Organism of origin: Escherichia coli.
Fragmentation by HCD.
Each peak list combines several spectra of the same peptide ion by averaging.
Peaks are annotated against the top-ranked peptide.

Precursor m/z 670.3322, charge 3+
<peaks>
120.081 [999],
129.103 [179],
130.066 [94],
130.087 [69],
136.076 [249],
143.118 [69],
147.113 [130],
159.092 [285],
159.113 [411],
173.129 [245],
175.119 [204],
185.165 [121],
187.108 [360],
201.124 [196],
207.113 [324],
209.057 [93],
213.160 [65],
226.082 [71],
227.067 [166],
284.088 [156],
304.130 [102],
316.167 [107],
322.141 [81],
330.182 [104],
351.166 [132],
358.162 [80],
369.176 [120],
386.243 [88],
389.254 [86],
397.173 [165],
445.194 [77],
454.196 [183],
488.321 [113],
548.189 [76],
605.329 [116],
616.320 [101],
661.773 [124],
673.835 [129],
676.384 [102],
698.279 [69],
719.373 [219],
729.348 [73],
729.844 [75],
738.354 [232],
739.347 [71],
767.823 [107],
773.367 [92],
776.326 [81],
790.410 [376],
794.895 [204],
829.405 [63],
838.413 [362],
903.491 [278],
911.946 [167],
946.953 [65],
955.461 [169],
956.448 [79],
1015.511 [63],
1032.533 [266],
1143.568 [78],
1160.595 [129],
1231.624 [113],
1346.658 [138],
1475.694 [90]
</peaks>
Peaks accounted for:
147.113 → y1
389.254 → y3
605.329 → y5
719.373 → y6
790.410 → y7
903.491 → y8
1032.533 → y9
1160.595 → y10
1231.624 → y11
616.320 → y11 2+
1346.658 → y12
673.835 → y12 2+
1475.694 → y13
738.354 → y13 2+
794.895 → y14 2+
838.413 → y15 2+
911.946 → y16 2+
955.461 → y17 2+
187.108 → b2
129.103 → y1-H2O
130.087 → y1-NH3
1015.511 → y9-NH3
1143.568 → y10-NH3
729.348 → y13-H2O 2+
729.844 → y13-NH3 2+
829.405 → y15-H2O 2+
946.953 → y17-NH3 2+
316.167 → b3-H2O
159.113 → a2
173.129 → int SL-CO
201.124 → int SL
304.130 → int SFS-H2O
322.141 → int SFS
358.162 → int LED
445.194 → int SLED
120.081 → imm(F)
Candidates:
* VSFSLEDAQELANSENKK (99%)
PTMs: none
Formula: C85H137N23O33
Monoisotopic mass: 2007.9749 Da
Bonds covered: 15 of 17